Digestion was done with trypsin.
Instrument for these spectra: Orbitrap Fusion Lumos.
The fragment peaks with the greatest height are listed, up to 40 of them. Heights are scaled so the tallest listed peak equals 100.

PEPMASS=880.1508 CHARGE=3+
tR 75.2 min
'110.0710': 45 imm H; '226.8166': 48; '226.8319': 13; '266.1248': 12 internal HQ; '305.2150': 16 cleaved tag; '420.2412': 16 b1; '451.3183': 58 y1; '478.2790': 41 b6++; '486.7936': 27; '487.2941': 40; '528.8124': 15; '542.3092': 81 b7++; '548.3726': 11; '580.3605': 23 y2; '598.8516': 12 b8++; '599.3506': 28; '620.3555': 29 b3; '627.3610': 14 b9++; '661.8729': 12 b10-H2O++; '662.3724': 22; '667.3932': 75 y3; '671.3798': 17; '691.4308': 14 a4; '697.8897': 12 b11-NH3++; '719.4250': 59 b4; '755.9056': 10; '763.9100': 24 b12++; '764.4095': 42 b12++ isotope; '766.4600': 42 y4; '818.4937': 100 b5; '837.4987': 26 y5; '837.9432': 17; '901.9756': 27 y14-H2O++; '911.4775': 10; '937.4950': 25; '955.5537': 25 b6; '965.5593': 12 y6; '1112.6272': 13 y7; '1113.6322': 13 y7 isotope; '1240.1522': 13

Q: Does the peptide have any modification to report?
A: Yes, modified as follows: a TMTpro tag on the N-terminus and a TMTpro tag on K19.

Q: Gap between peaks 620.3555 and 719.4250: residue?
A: The residue mass of valine (V) is 99.0684, which matches the gap of 99.0695.

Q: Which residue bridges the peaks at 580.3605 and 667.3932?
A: The gap is 87.0327, which matches serine (S), residue mass 87.0320.

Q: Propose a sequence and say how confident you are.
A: [TMTpro]-DLSVVHQLGSADFQAVSEK[TMTpro] (confidence 99%)

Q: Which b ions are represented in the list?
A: b1, b3, b4, b5, b6, b7, b8, b9 and b12.